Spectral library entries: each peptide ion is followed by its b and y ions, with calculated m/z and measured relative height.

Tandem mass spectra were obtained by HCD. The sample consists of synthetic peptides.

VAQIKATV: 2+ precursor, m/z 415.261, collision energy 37
118.086 46 y1
171.113 75 b2
219.134 31 y2
290.171 6 y3
299.171 31 b3
412.255 4 b4
418.266 100 y4
531.350 35 y5
611.388 4 b6
659.409 7 y6
712.435 7 b7
730.446 8 y7

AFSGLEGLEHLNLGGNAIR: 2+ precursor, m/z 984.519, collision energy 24
175.119 32 y1
219.113 6 b2
288.203 4 y2
359.240 8 y3
363.166 4 b4
473.283 4 y4
476.250 13 b5
530.305 17 y5
532.802 4 y10²⁺
587.326 55 y6
605.293 25 b6
662.314 10 b7
682.376 41 y13²⁺
700.410 24 y7
746.897 31 y14²⁺
775.398 26 b8
803.439 14 y15²⁺
814.453 74 y8
831.950 42 y16²⁺
840.921 8 b17²⁺
875.466 100 y17²⁺
904.441 27 b9
927.537 56 y9
949.000 10 y18²⁺
1041.500 38 b10
1064.596 94 y10
1154.584 56 b11
1193.639 68 y11
1268.627 20 b12
1306.723 13 y12
1363.744 65 y13
1381.711 28 b13
1438.733 11 b14
1492.787 30 y14
1495.754 3 b15
1609.797 5 b16
1680.834 6 b17
1793.918 19 b18

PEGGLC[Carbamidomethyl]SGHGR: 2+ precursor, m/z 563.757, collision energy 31
175.119 5 y1
227.103 41 b2
232.140 10 y2
284.124 11 b3
341.146 9 b4
369.199 3 y3
426.221 18 y4
450.709 18 y9²⁺
454.230 10 b5
513.253 19 y5
515.230 20 y10²⁺
673.283 41 y6
786.368 10 y7
843.389 13 y8
900.410 100 y9
1029.453 39 y10

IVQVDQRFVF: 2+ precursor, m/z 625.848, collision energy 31
166.086 23 y1
213.160 63 b2
265.155 10 y2
341.218 58 b3
420.240 19 b7²⁺
440.287 5 b4
493.775 6 b8²⁺
519.772 6 y8²⁺
555.314 2 b5
568.324 12 y4
683.372 7 b6
696.383 64 y5
811.410 70 y6
839.473 8 b7
910.478 81 y7
986.542 17 b8
1038.537 100 y8
1085.610 7 b9
1137.605 13 y9

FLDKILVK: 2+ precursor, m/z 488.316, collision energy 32
147.113 40 y1
246.181 16 y2
261.160 18 b2
300.726 2 y5²⁺
358.239 5 y6²⁺
359.265 18 y3
376.187 7 b3
414.781 23 y7²⁺
472.349 13 y4
504.282 8 b4
600.444 18 y5
617.366 19 b5
715.471 100 y6
730.450 23 b6
828.555 35 y7

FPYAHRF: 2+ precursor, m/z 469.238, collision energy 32
166.086 8 y1
245.128 8 b2
265.645 1 y4²⁺
347.177 6 y5²⁺
386.698 2 b6²⁺
395.703 59 y6²⁺
408.192 1 b3
459.246 18 y3
530.283 68 y4
693.347 100 y5
790.399 28 y6

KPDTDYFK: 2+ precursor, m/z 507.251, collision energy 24
147.113 20 y1
226.155 10 b2
294.181 7 y2
341.182 4 b3
443.203 21 y7²⁺
457.245 26 y3
557.257 23 b5
572.271 1 y4
673.319 10 y5
720.320 13 b6
788.346 19 y6
867.388 27 b7
885.399 100 y7

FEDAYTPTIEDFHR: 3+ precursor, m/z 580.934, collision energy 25
175.119 7 y1
230.127 1 y3²⁺
277.118 76 b2
287.640 2 y4²⁺
312.178 4 y2
352.162 3 y5²⁺
392.145 25 b3
408.704 6 y6²⁺
459.246 8 y3
463.182 8 b4
507.754 100 y8²⁺
558.278 51 y9²⁺
574.273 14 y4
626.246 6 b5
639.809 23 y10²⁺
675.328 16 y11²⁺
703.316 32 y5
727.293 7 b6
732.841 77 y12²⁺
797.363 16 y13²⁺
816.400 15 y6
917.448 9 y7
925.394 3 b8
1014.500 68 y8
1115.548 10 y9
1278.611 1 y10

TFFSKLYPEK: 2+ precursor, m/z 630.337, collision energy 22
147.113 19 y1
249.123 62 b2
276.155 3 y2
373.208 67 y3
396.192 13 b3
432.745 2 y7²⁺
483.224 7 b4
506.279 100 y8²⁺
536.271 29 y4
579.813 22 y9²⁺
611.319 10 b5
649.356 23 y5
724.403 19 b6
777.451 11 y6
864.483 37 y7
887.466 39 b7
984.519 2 b8
1011.551 77 y8
1113.562 15 b9

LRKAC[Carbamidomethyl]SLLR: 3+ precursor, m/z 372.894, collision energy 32
175.119 63 y1
199.647 2 b3²⁺
201.147 2 y3²⁺
235.166 22 b4²⁺
270.192 16 b2
288.203 80 y2
315.181 4 b5²⁺
324.679 3 y5²⁺
358.697 3 b6²⁺
398.287 25 b3
401.287 48 y3
415.239 3 b7²⁺
424.245 5 y7²⁺
469.325 14 b4
488.319 100 y4
502.295 15 y8²⁺
629.355 3 b5
648.350 27 y5
716.387 4 b6
719.387 10 y6
829.471 3 b7
847.482 2 y7

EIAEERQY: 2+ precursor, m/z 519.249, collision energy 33
182.081 16 y1
243.134 8 b2
310.140 2 y2
314.171 4 b3
466.241 12 y3
595.283 45 y4
724.326 32 y5
795.363 100 y6
856.416 1 b7
908.447 2 y7

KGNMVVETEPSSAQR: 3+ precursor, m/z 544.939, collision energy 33
175.119 6 y1
265.641 2 b5²⁺
300.167 1 b3
303.178 2 y2
315.176 2 b6²⁺
323.169 50 y6²⁺
374.215 5 y3
379.697 1 b7²⁺
430.221 2 b8²⁺
431.207 5 b4
461.247 17 y4
530.276 22 b5
548.279 30 y5
629.344 22 b6
645.331 100 y6
758.387 14 b7
774.374 4 y7
859.434 9 b8
875.422 4 y8
988.477 9 b9